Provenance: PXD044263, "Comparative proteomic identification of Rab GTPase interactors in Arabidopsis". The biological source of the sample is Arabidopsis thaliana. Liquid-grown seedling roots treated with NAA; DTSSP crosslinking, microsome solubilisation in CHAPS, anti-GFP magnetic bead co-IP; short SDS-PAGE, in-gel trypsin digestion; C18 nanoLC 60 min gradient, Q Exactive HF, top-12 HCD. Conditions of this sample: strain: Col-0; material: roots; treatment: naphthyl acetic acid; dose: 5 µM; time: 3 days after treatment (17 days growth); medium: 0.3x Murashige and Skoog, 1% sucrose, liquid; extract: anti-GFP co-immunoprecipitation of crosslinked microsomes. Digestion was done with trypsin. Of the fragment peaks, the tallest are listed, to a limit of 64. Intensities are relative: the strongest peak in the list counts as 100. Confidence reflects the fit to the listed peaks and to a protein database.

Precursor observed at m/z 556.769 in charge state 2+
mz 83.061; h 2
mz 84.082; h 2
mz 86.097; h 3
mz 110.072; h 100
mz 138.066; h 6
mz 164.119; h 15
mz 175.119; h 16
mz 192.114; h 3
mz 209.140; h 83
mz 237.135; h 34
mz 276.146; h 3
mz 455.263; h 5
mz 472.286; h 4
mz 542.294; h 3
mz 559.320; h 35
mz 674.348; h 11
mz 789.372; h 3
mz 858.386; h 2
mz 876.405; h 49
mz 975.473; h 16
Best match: HVSDDSPTVR
Estimated confidence: 99%
Alternatives: none in contention
Modifications: none
Molecular formula: C45H73N15O18
Calculated monoisotopic mass: 1111.5258 Da
Explained intensity: 91%
Bond coverage: 7 of 9
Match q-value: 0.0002
Neutral mass: 1111.523 Da
Ions assigned: imm. H (110.07); a2 (209.14); y8 (876.41); y5 (559.32); b2 (237.14); y9 (975.47); y1 (175.12); y6 (674.35); y4-NH3 (455.26); y4 (472.29); y5-NH3 (542.29); y7 (789.37)